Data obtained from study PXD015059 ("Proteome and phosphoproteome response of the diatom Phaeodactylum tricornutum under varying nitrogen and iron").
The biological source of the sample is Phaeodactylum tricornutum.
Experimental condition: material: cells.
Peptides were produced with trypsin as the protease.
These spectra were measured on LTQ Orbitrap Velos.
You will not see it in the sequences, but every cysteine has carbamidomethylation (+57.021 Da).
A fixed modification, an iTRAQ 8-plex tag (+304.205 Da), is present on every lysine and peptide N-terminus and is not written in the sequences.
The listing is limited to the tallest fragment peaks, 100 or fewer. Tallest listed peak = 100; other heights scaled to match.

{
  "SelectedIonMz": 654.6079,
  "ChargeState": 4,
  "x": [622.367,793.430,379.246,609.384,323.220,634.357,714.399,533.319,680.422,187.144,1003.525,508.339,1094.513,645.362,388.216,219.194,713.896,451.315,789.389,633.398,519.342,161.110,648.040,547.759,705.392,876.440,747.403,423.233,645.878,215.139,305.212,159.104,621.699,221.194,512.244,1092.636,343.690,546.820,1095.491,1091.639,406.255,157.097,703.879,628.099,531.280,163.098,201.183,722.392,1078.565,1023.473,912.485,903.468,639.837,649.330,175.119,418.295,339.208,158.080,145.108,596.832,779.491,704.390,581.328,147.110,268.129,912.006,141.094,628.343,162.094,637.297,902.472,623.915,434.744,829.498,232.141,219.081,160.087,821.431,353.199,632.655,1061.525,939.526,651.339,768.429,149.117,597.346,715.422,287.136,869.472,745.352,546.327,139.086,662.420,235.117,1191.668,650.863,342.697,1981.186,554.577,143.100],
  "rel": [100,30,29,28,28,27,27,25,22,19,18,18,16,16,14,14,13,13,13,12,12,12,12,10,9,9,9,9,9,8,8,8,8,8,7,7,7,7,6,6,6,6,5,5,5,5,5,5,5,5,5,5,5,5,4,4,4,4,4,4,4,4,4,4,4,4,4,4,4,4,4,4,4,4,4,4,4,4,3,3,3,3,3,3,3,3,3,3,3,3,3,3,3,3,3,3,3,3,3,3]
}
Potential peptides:
#1 SQTTAPSTLSGAASGTNVATGK (strong, 90%)
Theoretical neutral mass: 2614.4023 Da
Error: +0.1 ppm
Matched intensity: 19%
Backbone bonds with an ion: 9 of 21
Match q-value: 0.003
Organism: Phaeodactylum tricornutum
Order not fixed by the main ion series: S1-T4, P6-T8, S10-N17
Annotation:
793.43: b5
609.38: y3
680.42: y4
508.34: y2
451.32: y1
305.21: cleaved tag
703.88: y13-H2O++
722.39: b4
1078.57: b8
903.47: y17-NH3++
596.83: y10-NH3++
779.49: y5
704.39: b4-H2O
912.01: y17++
1061.53: b8-NH3
662.42: y4-H2O
1191.67: b9